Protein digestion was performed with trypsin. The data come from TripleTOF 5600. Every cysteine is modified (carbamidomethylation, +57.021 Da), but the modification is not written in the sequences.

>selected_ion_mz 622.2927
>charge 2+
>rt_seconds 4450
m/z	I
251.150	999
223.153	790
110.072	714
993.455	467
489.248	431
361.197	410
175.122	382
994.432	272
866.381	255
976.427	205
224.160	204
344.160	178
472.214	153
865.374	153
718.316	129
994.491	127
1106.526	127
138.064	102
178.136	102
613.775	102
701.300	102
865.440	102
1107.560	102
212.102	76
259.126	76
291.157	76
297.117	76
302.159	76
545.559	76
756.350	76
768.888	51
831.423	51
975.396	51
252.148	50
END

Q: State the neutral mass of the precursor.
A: 1242.571 Da, obtained as 2 × (m/z − 1.00728).

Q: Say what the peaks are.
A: 175.122 y(1) +R; 489.248 y(4) +QAD; 718.316 y(6) +ND; 865.374 y(7) +F; 993.455 y(8) +Q; 1106.526 y(9) +L; 251.150 b(2) +HL; 344.160 y(3)-NH3; 472.214 y(4)-NH3; 701.300 y(6)-NH3; 976.427 y(8)-NH3; 361.197 b(3)-H2O; 866.381 b(7)-NH3; 223.153 a(2); 613.775 precursor-NH3 2+; 110.072 Imm-H

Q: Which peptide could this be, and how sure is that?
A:
1) HLQFNDQADR	99%

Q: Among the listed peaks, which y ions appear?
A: y1, y4, y6, y7, y8 and y9.